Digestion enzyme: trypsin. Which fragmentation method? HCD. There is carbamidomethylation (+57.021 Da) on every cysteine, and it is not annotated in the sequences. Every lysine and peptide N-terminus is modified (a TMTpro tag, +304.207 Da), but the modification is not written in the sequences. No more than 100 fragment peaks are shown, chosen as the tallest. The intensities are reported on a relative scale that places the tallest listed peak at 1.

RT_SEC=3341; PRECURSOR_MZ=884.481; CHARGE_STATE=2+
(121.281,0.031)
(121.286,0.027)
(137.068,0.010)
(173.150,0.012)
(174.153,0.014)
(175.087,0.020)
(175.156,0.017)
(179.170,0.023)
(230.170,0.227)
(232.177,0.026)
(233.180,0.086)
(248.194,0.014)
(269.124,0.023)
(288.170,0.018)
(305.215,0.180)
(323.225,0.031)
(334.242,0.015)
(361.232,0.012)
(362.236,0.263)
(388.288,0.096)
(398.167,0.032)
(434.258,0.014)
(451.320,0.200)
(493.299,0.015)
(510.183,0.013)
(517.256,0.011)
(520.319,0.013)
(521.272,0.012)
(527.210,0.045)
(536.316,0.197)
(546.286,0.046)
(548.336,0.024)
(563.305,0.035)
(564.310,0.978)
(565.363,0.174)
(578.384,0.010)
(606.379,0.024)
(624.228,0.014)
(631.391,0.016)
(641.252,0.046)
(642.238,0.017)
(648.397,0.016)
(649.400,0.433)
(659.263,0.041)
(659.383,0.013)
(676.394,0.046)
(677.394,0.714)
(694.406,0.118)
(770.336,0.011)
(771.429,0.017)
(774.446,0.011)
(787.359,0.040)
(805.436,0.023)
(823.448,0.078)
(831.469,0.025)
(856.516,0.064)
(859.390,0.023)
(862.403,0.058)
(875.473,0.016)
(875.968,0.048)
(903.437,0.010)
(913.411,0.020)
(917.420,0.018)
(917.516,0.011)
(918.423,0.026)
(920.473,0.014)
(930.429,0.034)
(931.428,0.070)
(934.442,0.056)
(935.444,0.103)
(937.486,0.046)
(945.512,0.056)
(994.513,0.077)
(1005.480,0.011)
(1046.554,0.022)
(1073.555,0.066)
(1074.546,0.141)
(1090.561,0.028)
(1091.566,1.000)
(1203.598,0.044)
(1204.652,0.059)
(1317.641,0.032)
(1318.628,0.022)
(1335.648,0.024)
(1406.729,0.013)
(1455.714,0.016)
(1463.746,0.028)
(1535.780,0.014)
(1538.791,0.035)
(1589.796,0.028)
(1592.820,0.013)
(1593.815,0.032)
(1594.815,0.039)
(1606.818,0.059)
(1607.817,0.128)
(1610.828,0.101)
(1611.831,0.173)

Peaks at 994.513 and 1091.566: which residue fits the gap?
The two peaks differ by 97.053; this matches proline (P), residue mass 97.053.

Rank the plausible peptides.
GW[+15.9949]IPGNEENK (confidence 0.90)

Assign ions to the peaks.
int. PGN (269.124) | whole tag (305.215) | a1 (334.242) | b1 (362.236) | int. PGNE (398.167) | y1 (451.320) | int. PGNEE (527.210) | a2 (536.316) | y7^2 (546.286) | y2-17 (548.336) | b2 (564.310) | y2 (565.363) | int. PGNEEN (641.252) | a3 (649.400) | b3-18 (659.383) | y3-18 (676.394) | b3 (677.394) | y3 (694.406) | b4 (774.446) | y4-18 (805.436) | y4 (823.448) | b5 (831.469) | p-18^2 (875.473) | p-17^2 (875.968) | a6 (917.516) | y5-17 (920.473) | y5 (937.486) | b6 (945.512) | y6 (994.513) | a7 (1046.554) | y7-18 (1073.555) | b7 (1074.546) | y7 (1091.566) | b8 (1203.598) | y8 (1204.652) | b9 (1317.641) | y9 (1406.729)

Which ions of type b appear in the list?
b1, b2, b3, b4, b5, b6, b7, b8 and b9.

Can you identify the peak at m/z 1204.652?
m/z: 1204.652 | Ion: y8 | Description: the last 8 residues (IPGNEENK), charge 1+

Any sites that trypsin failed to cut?
No.